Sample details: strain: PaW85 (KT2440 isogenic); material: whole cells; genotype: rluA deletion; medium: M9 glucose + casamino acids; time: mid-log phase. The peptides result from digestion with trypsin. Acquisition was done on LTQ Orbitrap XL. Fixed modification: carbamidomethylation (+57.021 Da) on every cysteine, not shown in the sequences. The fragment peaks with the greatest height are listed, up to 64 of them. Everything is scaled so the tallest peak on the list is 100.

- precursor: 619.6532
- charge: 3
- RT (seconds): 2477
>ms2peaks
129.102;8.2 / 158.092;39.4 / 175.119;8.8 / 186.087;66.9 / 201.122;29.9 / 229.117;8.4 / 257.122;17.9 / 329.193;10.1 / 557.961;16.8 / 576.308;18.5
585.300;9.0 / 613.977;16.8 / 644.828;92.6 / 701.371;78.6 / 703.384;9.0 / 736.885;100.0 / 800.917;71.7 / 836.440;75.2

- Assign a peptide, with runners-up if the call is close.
  NAAQAIHQRPQPSEPGR
How sure: 0.99

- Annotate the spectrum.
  {"a2": 158.092, "y1": 175.119, "b2": 186.087, "b3": 257.122, "y3": 329.193, "y15^3": 557.961, "precursor-NH3^3": 613.977, "y11^2": 644.828, "y12^2": 701.371, "y13^2": 736.885, "y14^2": 800.917, "y15^2": 836.440}